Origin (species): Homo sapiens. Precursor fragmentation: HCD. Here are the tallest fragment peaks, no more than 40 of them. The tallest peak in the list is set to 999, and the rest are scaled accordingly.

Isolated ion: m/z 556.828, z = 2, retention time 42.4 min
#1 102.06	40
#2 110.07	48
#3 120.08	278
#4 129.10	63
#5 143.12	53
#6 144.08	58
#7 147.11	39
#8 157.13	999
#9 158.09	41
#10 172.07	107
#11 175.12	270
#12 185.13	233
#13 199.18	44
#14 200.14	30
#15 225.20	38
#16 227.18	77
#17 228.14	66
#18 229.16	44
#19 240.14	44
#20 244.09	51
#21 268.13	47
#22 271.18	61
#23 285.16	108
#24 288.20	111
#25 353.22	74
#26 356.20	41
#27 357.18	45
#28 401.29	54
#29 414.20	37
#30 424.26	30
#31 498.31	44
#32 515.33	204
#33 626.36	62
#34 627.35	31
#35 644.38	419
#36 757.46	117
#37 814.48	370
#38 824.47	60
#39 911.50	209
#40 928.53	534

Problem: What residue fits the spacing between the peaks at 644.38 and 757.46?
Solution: The difference is 113.08, which corresponds to leucine or isoleucine (L/I), residue mass 113.08.

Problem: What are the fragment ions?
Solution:
157.13,a2
928.53,y8
644.38,y5
814.48,y7
175.12,y1
185.13,b2
911.50,y8-17
515.33,y4
757.46,y6
288.20,y2
285.16,int(LNG)
172.07,int(NG)
227.18,int(IL)
228.14,int(LN)
626.36,y5-18
271.18,a3
144.08,int(NG-28)
401.29,y3
244.09,int(EN)
357.18,int(LEN)
498.31,y4-17
199.18,int(IL-28)
158.09,y1-17
356.20,b4
102.06,imm E
414.20,int(NGLE)
627.35,y5-17
200.14,int(LN-28)

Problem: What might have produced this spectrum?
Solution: {"ALNGLENILR": "99%"}

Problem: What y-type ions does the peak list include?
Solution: y1, y2, y3, y4, y5, y6, y7 and y8.

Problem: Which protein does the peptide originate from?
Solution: Importin subunit alpha-5 (KPNA1, P52294), residues 443 to 452 (not unique: other genes encoding it, 2).

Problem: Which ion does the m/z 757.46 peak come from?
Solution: m/z 757.46 represents y6, namely the last 6 residues (LENILR), charge 1+.

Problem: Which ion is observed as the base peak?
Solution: m/z 157.13 corresponds to a2, i.e. the first 2 residues (AL), charge 1+, minus CO.